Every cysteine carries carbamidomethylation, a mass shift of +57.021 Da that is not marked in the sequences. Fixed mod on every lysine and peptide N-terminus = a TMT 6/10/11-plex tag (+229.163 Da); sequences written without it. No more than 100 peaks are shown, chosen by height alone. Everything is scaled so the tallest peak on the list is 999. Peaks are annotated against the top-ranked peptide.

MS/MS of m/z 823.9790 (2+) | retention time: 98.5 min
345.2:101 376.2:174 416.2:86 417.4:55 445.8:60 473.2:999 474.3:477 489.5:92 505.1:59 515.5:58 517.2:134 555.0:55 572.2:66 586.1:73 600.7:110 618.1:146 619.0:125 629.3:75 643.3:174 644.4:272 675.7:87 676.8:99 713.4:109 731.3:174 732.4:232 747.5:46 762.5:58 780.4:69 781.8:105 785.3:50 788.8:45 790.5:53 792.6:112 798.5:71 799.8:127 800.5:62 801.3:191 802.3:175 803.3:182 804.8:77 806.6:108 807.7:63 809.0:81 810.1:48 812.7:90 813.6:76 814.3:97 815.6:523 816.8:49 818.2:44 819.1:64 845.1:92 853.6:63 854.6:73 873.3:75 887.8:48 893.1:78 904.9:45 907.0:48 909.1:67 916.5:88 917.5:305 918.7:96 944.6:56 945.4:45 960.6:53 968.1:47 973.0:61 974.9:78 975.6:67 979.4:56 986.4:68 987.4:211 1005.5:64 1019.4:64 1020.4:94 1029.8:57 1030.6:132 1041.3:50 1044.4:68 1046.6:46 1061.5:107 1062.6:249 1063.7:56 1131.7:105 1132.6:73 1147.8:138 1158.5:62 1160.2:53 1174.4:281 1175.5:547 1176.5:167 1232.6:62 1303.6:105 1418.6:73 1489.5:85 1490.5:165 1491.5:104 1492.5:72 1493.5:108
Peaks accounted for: 376.2 -> y1 | 473.2 -> y2 | 586.1 -> y3 | 643.3 -> y4 | 916.5 -> y6 | 345.2 -> b1 | 517.2 -> b3 | 618.1 -> b4 | 731.3 -> b5 | 818.2 -> b6 | 1061.5 -> b8 | 1174.4 -> b9 | 713.4 -> b5-18 | 986.4 -> b7-18
Ranking: {"DTATLSWGLPK": "very high"}
Modified residues: only the fixed ones
Theoretical neutral mass: 1645.9445 Da
Error: -0.6 ppm
Explained intensity: 23%
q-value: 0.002
Precursor neutral mass: 1645.943 Da

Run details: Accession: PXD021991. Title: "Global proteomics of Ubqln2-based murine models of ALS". Organisms in this study: Homo sapiens and Mus musculus. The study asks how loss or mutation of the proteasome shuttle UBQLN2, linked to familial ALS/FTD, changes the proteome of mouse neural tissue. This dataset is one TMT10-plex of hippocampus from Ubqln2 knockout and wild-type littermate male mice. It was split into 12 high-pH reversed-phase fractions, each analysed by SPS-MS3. Experimental condition: material: hippocampus; tmt channels: Ubqln2 knockout and wild type littermates mixed; method: TMT10-plex SPS-MS3, Orbitrap Fusion; fraction: 2. Proteolysis was carried out with trypsin. For these spectra the fragmentation method was CID. MS2 resolution: low (0.5 m/z tolerance).